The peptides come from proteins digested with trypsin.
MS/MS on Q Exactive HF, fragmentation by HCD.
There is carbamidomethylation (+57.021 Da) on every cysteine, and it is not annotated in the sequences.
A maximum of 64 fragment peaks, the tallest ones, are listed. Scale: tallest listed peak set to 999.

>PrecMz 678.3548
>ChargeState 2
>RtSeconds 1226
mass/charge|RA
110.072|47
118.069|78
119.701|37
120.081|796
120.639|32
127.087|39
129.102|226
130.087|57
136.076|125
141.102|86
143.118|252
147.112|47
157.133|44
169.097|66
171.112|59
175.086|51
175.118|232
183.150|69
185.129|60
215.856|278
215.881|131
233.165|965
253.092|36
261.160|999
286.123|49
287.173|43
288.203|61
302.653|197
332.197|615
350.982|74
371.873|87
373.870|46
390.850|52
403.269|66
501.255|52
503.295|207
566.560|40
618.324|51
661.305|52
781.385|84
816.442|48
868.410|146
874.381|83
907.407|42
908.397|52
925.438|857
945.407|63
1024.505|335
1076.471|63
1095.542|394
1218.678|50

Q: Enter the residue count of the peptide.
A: It contains 12 residues.

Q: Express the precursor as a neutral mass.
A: 1354.695 Da, from (m/z − 1.00728) × 2.

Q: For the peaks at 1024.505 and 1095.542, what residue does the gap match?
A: Gap of 71.037 observed, consistent with residue mass 71.037 for alanine (A).

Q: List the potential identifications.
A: FLAVGSYDNTIR (high, 99%)

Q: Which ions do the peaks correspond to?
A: 120.081 imm. F, 136.076 imm. Y, 143.118 int AV-28, 157.133 int LA-28, 171.112 int AV, 175.118 y_1, 185.129 int LA, 233.165 a_2, 261.160 b_2, 288.203 y_2, 332.197 b_3, 503.295 y_4, 618.324 y_5, 781.385 y_6, 868.410 y_7, 925.438 y_8, 1024.505 y_9, 1095.542 y_10

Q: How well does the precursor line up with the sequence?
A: Calculation gives m/z 678.3513, hence an error of +5.1 ppm.

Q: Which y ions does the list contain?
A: y1, y2, y4, y5, y6, y7, y8, y9 and y10.